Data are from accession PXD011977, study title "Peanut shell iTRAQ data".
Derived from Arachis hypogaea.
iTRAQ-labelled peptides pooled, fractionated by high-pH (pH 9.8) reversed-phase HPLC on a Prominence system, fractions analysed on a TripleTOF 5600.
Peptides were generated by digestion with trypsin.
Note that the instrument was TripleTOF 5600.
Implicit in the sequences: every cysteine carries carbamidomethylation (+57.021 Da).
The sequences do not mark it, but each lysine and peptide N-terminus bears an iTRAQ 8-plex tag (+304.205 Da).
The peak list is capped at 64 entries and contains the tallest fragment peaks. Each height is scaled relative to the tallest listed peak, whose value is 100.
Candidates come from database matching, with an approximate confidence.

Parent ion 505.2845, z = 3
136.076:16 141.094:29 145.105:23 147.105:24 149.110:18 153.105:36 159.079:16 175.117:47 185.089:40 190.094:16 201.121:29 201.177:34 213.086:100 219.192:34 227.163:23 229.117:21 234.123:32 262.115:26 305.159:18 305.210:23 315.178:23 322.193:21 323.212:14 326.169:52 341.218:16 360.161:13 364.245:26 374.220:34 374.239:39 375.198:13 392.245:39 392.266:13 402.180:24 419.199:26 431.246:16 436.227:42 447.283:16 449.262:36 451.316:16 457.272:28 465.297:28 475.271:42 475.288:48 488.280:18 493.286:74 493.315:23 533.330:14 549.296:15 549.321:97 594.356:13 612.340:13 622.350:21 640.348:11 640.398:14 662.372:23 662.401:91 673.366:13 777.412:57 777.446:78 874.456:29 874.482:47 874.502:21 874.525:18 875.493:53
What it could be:
#1 STFPDLLNFR, 0.50
#2 STFPDLINFR, 0.50
Observed mass: 1512.832 Da
Peak annotations under the best match: 175.12 = y_1+, 305.16 = y_2-NH3+, 305.21 = cleaved tag, 322.19 = y_2+, 326.17 = int(PDL), 341.22 = int(LLN), 364.25 = a_1+, 392.25 = b_1+, 419.20 = y_3-NH3+, 436.23 = y_3+, 465.30 = a_2+, 475.29 = b_2-H2O+, 493.29 = b_2+, 549.32 = y_4+, 622.35 = b_3-H2O+, 662.40 = y_5+, 777.41 = y_6+, 874.48 = y_7+